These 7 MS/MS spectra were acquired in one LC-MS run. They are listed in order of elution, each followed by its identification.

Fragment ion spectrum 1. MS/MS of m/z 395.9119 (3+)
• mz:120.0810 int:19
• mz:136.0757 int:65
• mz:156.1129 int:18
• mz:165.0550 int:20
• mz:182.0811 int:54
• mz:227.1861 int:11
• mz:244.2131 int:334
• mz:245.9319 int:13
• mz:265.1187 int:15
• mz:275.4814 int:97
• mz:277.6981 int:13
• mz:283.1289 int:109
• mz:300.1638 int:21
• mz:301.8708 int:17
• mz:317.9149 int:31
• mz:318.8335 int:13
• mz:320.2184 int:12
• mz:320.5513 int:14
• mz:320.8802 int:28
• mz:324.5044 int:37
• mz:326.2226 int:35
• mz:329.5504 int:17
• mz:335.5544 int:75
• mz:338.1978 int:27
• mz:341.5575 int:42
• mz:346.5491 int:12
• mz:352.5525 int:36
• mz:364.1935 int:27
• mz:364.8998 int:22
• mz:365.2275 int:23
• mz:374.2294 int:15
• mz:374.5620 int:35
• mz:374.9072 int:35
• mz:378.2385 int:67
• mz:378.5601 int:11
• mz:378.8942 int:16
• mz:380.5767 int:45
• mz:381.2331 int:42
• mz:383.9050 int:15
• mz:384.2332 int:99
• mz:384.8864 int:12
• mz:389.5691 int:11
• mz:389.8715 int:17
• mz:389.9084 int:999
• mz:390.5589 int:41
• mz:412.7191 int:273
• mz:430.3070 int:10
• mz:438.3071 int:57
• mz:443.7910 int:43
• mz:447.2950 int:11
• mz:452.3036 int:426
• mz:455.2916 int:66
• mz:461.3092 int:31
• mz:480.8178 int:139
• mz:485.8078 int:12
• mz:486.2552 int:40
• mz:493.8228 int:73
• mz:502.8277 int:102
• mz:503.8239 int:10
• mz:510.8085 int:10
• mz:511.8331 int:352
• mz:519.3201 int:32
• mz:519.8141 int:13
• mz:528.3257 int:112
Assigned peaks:
- 182.0811: y1 +Y
- 283.1289: y2 +T
- 277.6981: b4++
- 452.3036: b7++ +VLH
- 502.8277: b8++ +T
- 265.1187: y2-H2O
- 443.7910: b7-NH3++
- 493.8228: b8-H2O++
- 389.9084: p-H2O+++
- 136.0757: imm. Y
Sequence: KIRRVLHTY
Assignment confidence: fairly confident, 90%
Precursor mass error: -0.3 ppm; Intensity explained: 42%; Bonds covered: 3 of 8

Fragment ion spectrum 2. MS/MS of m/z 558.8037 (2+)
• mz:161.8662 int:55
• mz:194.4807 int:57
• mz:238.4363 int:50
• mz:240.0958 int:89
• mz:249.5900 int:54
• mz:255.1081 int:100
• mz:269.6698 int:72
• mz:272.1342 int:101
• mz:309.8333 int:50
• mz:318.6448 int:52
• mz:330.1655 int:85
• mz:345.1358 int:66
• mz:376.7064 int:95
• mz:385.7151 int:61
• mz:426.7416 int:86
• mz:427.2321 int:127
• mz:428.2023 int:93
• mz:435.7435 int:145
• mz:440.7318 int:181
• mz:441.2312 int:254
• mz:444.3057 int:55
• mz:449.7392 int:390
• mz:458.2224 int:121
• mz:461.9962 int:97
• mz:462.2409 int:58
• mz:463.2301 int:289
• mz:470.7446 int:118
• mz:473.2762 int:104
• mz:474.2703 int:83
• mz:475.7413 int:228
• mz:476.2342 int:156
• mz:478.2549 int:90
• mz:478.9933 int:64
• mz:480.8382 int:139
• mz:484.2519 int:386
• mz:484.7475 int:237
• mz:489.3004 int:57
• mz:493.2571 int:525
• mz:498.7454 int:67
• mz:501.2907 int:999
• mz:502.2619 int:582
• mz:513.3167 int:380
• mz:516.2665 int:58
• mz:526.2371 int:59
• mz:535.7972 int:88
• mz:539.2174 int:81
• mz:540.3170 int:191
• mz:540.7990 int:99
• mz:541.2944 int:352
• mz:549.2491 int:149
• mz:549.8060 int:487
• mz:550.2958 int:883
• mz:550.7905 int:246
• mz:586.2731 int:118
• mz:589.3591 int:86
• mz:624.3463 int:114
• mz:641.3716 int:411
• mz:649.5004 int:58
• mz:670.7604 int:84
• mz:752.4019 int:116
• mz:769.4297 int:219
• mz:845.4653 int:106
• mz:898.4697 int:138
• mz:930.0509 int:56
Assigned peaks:
- 476.2342: y4
- 845.4653: y7 +KIQ
- 501.2907: y8++ +R
- 272.1342: b2 +DR
- 513.3167: b4 +KI
- 641.3716: b5 +Q
- 769.4297: b6 +Q
- 898.4697: b7 +E
- 449.7392: b7++
- 493.2571: b8++ +S
- 330.1655: y3-H2O
- 458.2224: y4-H2O
- 586.2731: y5-H2O
- 255.1081: b2-NH3
- 624.3463: b5-NH3
- 752.4019: b6-NH3
- 376.7064: b6-NH3++
- 440.7318: b7-H2O++
- 441.2312: b7-NH3++
- 484.2519: b8-H2O++
- 484.7475: b8-NH3++
- 549.8060: p-H2O++
- 550.2958: p-NH3++
Sequence: DRKIQQESL
Assignment confidence: confident, 99%
Precursor mass error: -0.6 ppm; Intensity explained: 58%; Bonds covered: 7 of 8

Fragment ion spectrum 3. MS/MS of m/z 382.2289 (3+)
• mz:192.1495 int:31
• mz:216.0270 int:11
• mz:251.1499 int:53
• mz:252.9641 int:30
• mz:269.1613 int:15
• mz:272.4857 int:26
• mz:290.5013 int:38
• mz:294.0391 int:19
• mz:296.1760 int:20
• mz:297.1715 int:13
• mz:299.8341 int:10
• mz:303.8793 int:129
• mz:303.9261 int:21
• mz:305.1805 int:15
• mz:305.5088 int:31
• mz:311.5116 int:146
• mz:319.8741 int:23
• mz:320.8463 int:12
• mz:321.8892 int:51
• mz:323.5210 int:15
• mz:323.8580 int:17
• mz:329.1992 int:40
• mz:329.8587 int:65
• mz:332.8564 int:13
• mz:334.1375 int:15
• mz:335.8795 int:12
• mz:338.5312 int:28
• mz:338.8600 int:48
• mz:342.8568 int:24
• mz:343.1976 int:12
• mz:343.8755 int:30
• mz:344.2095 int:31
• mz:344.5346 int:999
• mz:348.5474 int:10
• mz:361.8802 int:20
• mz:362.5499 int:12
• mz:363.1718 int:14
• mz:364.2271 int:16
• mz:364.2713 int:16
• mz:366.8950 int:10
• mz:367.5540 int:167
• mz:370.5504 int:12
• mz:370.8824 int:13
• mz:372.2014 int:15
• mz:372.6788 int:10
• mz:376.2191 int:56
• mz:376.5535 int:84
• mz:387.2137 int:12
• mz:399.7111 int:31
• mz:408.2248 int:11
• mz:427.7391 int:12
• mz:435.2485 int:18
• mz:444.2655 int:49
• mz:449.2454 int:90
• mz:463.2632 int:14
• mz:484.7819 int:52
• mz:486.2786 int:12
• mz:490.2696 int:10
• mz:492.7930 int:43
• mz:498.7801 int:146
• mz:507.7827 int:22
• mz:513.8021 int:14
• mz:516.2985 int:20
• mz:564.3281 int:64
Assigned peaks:
- 444.2655: y7++
- 348.5474: y8+++ +R
- 372.2014: b3 +TRN
- 408.2248: b6++ +MRR
- 513.8021: y8-NH3++
- 399.7111: b6-NH3++
- 449.2454: b7-NH3++
- 498.7801: b8-NH3++
- 344.2095: a3
- 376.2191: p-H2O+++
- 376.5535: p-NH3+++
Sequence: TRNMRRVVL
Assignment confidence: fairly confident, 85%
Precursor mass error: -0.9 ppm; Intensity explained: 17%; Bonds covered: 4 of 8

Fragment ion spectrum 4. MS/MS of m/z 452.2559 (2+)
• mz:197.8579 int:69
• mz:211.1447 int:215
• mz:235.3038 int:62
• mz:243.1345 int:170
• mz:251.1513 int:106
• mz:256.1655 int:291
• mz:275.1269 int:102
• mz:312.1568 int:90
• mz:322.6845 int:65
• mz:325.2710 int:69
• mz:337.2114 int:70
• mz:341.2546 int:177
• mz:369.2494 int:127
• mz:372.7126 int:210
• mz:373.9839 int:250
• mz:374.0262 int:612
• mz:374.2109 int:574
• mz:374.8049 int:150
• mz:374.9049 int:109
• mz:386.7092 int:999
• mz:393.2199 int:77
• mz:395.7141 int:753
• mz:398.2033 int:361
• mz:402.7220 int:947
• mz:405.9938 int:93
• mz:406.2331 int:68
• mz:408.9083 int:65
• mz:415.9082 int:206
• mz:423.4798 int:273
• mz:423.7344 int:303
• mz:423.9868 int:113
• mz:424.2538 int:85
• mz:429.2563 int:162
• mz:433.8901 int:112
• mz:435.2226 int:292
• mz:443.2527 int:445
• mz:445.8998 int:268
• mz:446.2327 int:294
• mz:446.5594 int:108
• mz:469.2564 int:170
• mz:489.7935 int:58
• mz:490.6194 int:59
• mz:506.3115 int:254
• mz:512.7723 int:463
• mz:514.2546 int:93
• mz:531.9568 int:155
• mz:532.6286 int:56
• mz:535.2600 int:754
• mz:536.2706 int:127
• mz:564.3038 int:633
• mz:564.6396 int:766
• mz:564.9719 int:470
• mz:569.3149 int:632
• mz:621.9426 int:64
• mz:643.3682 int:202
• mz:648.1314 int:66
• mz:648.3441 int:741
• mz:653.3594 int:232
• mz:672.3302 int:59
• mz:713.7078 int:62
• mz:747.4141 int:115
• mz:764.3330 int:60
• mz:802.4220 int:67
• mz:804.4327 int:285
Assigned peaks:
- 398.2033: y3 +HEL
- 535.2600: y4 +H
- 648.3441: y5 +I
- 747.4141: y6 +V
- 374.2109: y6++
- 804.4327: y7 +G
- 402.7220: y7++
- 256.1655: b3 +VGV
- 369.2494: b4 +I
- 506.3115: b5 +H
- 643.3682: b6 +H
- 386.7092: b7++ +E
- 243.1345: y2-H2O
- 341.2546: a4
- 443.2527: p-H2O++
Sequence: VGVIHHEL
Assignment confidence: confident, 99%
Precursor mass error: -0.2 ppm; Intensity explained: 40%; Bonds covered: 7 of 7

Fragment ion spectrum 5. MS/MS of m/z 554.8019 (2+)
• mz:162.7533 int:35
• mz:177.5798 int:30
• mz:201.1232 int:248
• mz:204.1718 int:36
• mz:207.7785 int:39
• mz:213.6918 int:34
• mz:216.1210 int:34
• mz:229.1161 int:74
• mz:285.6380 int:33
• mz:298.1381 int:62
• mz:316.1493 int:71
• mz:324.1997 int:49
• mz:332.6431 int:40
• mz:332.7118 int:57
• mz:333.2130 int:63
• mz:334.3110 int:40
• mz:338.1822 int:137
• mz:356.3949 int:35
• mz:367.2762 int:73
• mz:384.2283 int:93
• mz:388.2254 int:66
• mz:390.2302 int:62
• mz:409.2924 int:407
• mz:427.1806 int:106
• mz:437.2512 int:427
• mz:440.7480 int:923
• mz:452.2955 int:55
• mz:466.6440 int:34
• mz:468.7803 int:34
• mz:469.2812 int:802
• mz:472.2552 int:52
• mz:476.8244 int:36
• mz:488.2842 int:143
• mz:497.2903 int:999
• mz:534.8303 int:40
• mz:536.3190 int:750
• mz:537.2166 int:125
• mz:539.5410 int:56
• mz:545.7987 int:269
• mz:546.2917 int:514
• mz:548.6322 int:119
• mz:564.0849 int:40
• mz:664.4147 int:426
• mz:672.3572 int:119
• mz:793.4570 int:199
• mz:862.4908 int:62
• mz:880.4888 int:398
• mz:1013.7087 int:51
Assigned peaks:
- 338.1822: y2 +YR
- 437.2512: y3 +V
- 536.3190: y4 +V
- 664.4147: y5 +K
- 332.7118: y5++
- 793.4570: y6 +E
- 880.4888: y7 +S
- 440.7480: y7++
- 497.2903: y8++ +L
- 229.1161: b2 +DL
- 316.1493: b3 +S
- 672.3572: b6 +EKV
- 324.1997: y5-NH3++
- 388.2254: y6-H2O++
- 488.2842: y8-H2O++
- 298.1381: b3-H2O
- 427.1806: b4-H2O
- 201.1232: a2
- 545.7987: p-H2O++
- 546.2917: p-NH3++
Sequence: DLSEKVVYR
Assignment confidence: confident, 99%
Precursor mass error: -2.9 ppm; Intensity explained: 70%; Bonds covered: 7 of 8

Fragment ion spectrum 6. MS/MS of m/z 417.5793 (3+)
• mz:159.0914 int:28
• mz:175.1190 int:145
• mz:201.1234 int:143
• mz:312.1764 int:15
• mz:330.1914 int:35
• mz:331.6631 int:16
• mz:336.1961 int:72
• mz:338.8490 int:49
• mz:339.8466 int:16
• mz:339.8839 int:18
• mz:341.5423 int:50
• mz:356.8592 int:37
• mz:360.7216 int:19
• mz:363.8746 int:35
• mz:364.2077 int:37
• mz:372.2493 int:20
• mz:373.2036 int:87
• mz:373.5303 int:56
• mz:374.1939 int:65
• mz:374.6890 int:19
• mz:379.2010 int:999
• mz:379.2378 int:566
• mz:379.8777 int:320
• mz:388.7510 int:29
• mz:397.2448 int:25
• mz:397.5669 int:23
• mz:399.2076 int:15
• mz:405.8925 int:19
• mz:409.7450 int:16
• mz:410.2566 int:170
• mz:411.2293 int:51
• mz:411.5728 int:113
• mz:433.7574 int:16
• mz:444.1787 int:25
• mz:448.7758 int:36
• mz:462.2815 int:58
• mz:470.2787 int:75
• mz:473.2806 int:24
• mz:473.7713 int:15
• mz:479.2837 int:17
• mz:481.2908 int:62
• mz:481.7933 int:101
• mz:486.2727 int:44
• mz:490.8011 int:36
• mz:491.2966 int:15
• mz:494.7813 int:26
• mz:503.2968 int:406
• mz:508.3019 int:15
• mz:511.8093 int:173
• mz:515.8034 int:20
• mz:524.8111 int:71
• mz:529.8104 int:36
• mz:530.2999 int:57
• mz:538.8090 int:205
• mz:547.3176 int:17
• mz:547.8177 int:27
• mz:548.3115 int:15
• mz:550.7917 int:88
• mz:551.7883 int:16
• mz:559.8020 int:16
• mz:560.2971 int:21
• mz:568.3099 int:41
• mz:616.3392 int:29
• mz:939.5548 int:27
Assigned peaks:
- 175.1190: y1 +R
- 312.1764: y2 +H
- 511.8093: y7++
- 341.5423: y7+++
- 379.2378: y8+++ +L
- 939.5548: b7
- 470.2787: b7++
- 538.8090: b8++ +H
- 360.7216: y5-NH3++
- 410.2566: y6-NH3++
- 503.2968: y7-NH3++
- 530.2999: b8-NH3++
- 201.1234: a2
- 411.5728: p-H2O+++
- 159.0914: imm. W
Sequence: DLWVRIRHR
Assignment confidence: fairly confident, 85%
Precursor mass error: +0.4 ppm; Intensity explained: 43%; Bonds covered: 4 of 8

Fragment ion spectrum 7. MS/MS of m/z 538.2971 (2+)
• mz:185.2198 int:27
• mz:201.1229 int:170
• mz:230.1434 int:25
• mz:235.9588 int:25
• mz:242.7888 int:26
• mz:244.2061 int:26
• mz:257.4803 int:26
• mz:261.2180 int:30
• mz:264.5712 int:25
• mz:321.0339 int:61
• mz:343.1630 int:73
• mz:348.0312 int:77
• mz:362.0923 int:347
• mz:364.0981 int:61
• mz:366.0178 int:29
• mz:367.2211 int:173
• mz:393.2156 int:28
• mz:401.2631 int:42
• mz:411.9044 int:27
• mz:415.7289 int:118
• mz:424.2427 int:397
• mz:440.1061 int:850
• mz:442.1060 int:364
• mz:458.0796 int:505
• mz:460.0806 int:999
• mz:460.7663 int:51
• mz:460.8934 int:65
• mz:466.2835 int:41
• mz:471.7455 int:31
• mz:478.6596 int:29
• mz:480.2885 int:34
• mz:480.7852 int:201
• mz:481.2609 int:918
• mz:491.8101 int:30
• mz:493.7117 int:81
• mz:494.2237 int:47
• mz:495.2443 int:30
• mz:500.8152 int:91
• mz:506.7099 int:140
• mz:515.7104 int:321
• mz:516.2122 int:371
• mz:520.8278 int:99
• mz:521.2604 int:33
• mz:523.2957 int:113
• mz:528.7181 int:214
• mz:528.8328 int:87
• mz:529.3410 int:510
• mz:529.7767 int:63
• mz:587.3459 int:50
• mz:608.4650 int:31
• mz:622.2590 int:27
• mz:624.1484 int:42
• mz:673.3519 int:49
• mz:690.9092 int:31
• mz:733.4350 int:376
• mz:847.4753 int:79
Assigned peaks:
- 466.2835: y3 +KYR
- 523.2957: y4 +G
- 733.4350: y6 +PL
- 367.2211: y6++
- 847.4753: y7 +N
- 424.2427: y7++
- 480.7852: y8++ +I
- 343.1630: b3 +DIN
- 415.7289: y7-NH3++
- 201.1229: a2
- 529.7767: p-NH3++
Sequence: DINPLGKYR
Assignment confidence: fairly confident, 95%
Precursor mass error: -2.4 ppm; Intensity explained: 20%; Bonds covered: 5 of 8

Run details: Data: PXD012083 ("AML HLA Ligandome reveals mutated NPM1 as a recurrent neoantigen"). Sample from Homo sapiens. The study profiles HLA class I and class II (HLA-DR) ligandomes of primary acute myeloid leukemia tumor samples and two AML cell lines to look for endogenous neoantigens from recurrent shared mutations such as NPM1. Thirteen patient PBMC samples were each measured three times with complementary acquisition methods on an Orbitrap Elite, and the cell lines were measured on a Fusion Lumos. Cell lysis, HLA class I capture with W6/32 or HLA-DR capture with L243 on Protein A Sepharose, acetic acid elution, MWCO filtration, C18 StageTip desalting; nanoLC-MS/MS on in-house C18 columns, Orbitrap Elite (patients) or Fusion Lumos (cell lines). Conditions of this sample: material: peripheral blood mononuclear cells; clinical group: acute myeloid leukemia; extract: HLA-bound peptides (immunoprecipitation). Protease: none. Fragmentation mode: CID.